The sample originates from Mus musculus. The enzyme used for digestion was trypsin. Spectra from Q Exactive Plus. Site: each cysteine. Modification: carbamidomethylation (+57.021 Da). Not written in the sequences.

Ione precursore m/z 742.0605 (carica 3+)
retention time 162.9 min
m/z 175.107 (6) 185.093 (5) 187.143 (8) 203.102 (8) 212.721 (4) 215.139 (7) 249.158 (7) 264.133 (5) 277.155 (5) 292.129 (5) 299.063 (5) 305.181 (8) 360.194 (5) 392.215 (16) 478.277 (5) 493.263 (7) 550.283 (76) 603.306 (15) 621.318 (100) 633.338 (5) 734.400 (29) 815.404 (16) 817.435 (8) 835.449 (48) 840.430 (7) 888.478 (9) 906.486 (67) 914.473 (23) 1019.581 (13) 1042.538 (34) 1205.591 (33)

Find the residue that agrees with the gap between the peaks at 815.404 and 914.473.
Peak-to-peak difference 99.069; matches valine (V), residue mass 99.068.

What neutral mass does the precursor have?
Taking the proton mass 1.00728 off the m/z and then multiplying by 3 gives 2223.160 Da.

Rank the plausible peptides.
TTSFQHLVQYLATIAGTSGTK
Match confidence: very high, 99%

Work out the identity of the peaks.
175.107 is a2, 185.093 is b2-H2O, 187.143 is int(TI-CO), 203.102 is b2, 215.139 is int(TI), 249.158 is int(YL-CO), 264.133 is int(QY-CO), 277.155 is int(YL), 292.129 is int(QY), 305.181 is y3, 392.215 is y4, 478.277 is int(QHLV), 493.263 is y5, 550.283 is y6, 603.306 is b10++, 621.318 is y7, 734.400 is y8, 815.404 is b7, 817.435 is y9-H2O, 835.449 is y9, 888.478 is y10-H2O, 906.486 is y10, 914.473 is b8, 1019.581 is y11, 1042.538 is b9, 1205.591 is b10

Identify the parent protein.
Unconventional myosin-XVIIIa (Myo18a, Q9JMH9), residues 505 to 525.

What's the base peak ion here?
At m/z 621.318 the ion is y7, which denotes the last 7 residues (AGTSGTK), charge 1+.

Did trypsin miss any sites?
Zero missed sites.